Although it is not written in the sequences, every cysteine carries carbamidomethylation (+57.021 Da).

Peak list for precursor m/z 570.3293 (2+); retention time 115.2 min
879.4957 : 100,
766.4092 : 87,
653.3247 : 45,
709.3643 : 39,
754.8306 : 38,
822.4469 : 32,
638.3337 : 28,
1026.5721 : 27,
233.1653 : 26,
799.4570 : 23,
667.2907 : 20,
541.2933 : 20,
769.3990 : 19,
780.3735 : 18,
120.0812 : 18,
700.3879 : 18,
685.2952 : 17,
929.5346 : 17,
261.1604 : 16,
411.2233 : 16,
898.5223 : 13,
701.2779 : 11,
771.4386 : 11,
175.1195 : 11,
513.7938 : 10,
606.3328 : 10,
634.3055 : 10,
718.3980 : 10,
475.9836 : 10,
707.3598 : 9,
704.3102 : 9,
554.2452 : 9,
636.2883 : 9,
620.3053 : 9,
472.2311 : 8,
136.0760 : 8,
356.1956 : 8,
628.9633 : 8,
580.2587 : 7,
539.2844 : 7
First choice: LFIINQYTK (confidence 99%)
PTMs: none
Elemental formula: C55H86N12O14
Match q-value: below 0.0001
Observed mass: 1138.644 Da
Peak identities: 411.22 (y3), 539.28 (y4), 653.32 (y5), 766.41 (y6), 879.50 (y7), 1026.57 (y8), 513.79 (y8(2+)), 261.16 (b2), 636.29 (y5-17), 233.17 (a2), 356.20 (int INQ), 120.08 (immonium F), 136.08 (immonium Y)

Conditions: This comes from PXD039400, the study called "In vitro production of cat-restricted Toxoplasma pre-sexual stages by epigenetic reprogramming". Species in the dataset: Homo sapiens and Toxoplasma gondii RH. Sample conditions: strain: RH AP2XII-1 mAID / AP2XI-2 mAID; material: infected human foreskin fibroblast cells; genotype: AP2XII-1 and AP2XI-2 conditional double knockdown (auxin-inducible degron); treatment: indole-3-acetic acid (AP2 depletion); time: 48 h; medium: DMEM with 10% fetal bovine serum. Peptides were generated by digestion with trypsin. Spectra were acquired on Q Exactive HF.